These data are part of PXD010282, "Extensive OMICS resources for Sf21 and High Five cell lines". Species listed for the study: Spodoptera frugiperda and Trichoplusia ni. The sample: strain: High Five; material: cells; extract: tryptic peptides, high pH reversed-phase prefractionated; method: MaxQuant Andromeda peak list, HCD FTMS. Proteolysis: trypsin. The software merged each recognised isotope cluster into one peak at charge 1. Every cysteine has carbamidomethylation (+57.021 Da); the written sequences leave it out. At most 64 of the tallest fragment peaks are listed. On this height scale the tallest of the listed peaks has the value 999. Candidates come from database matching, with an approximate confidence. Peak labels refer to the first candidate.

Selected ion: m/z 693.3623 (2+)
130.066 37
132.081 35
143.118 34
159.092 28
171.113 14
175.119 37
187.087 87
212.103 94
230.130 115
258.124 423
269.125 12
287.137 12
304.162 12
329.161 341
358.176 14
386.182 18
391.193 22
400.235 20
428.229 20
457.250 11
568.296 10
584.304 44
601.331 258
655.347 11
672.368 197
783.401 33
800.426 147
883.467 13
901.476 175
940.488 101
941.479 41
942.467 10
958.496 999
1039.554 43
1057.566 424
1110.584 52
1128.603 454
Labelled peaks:
175.119: y1 +R
304.162: y2 +E
391.193: y3 +S
601.331: y5 +PL
672.368: y6 +A
800.426: y7 +Q
901.476: y8 +T
958.496: y9 +G
1057.566: y10 +V
1128.603: y11 +A
258.124: b2 +AW
329.161: b3 +A
428.229: b4 +V
287.137: y2-NH3
584.304: y5-NH3
655.347: y6-NH3
783.401: y7-NH3
883.467: y8-H2O
940.488: y9-H2O
941.479: y9-NH3
1039.554: y10-H2O
1110.584: y11-H2O
230.130: a2
400.235: a4
143.118: int(AV-CO)
171.113: int(AV)
159.092: immonium W
Call: AWAVGTQAPLSER
Est. probability: 99%
Calculated monoisotopic mass: 1384.7099 Da | Share of listed intensity explained: 93% | Protein match: Lysosomal-trafficking regulator (LOC113497450, A0A7E5VWT8) | Stretches of unproven order: A1-W2, P9-L10